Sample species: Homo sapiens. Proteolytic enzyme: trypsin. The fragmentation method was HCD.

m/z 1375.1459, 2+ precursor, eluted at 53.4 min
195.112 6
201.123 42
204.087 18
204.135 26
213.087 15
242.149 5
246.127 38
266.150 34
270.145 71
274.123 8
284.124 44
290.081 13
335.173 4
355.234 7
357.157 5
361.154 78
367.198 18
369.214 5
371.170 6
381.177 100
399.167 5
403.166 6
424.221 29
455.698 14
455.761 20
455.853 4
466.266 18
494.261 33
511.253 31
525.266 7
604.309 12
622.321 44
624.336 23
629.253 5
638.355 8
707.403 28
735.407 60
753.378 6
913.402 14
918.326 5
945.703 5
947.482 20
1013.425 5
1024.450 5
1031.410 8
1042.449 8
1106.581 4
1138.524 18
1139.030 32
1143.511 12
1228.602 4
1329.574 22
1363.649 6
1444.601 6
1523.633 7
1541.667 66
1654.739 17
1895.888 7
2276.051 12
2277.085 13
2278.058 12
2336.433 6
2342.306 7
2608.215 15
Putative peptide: TVC[+57.0215]LPPADLQLPDWTEC[+57.0215]ELSGYGK (confidence 0.99)
Modifications: carbamidomethylation on C3 and carbamidomethylation on C17; Formula: C121H185N29O40S2; Calculated monoisotopic mass: 2748.2775 Da; Precursor error: -0.1 ppm; Observed mass: 2748.277 Da
What each peak is: 381.177 -> int PPAD, 361.154 -> b3, 1541.667 -> y13, 622.321 -> int PPADLQ, 284.124 -> int PAD, 201.123 -> b2, 266.150 -> int PPA, 494.261 -> int PPADL, 1139.030 -> y20 2+ M+1, 511.253 -> y5, 424.221 -> y4, 204.135 -> y2, 624.336 -> y6, 1329.574 -> y11, 367.198 -> y3, 1138.524 -> y20 2+, 1654.739 -> y14, 913.402 -> y8, 1143.511 -> y10, 2276.051 -> y20, 638.355 -> int PADLQL, 1042.449 -> y9, 1895.888 -> y16, 525.266 -> int PADLQ, 1523.633 -> y13-H2O, 355.234 -> int LQL, 753.378 -> y7, 1444.601 -> y12, 403.166 -> int C[+57.0215]EL, 399.167 -> int PDW, 1024.450 -> y9-H2O, 629.253 -> int PDWTE